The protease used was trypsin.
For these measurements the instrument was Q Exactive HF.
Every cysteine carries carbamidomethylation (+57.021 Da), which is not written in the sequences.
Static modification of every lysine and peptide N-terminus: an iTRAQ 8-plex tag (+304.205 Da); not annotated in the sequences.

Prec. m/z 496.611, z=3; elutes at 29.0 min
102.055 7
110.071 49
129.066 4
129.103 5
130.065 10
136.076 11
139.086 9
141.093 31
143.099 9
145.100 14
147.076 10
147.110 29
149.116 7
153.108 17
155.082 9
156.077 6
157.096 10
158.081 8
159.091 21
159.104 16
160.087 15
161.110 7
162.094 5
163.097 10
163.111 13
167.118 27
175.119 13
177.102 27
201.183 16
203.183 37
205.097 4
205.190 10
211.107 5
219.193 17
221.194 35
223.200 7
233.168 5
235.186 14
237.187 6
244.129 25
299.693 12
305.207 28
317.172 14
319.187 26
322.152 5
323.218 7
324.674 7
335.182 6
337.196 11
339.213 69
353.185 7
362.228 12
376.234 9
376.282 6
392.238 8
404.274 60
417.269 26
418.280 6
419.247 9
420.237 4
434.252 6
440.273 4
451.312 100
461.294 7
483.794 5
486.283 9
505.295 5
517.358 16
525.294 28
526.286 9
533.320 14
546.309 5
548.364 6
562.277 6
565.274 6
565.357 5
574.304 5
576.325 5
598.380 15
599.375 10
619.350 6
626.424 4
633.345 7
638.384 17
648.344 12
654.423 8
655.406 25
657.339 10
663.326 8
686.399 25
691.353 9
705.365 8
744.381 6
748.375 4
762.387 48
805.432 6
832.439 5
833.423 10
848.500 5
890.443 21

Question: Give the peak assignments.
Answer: 451.312 y1 | 404.274 b1 | 762.387 b5 | 655.406 y3 | 890.443 b7 | 598.380 y2 | 533.320 b2 | 648.344 b3 | 299.693 y2(2+) | 833.423 b6 | 705.365 b4 | 392.238 y5(2+) | 102.055 Imm-E | 805.432 a6 | 376.282 a1 | 744.381 b5-H2O

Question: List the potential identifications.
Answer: VEDGGAGFK
Match confidence: confident

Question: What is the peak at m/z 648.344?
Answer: For m/z 648.344, the assignment is b3: the first 3 residues (VED), charge 1+.

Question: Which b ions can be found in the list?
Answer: b1, b2, b3, b4, b5, b6 and b7.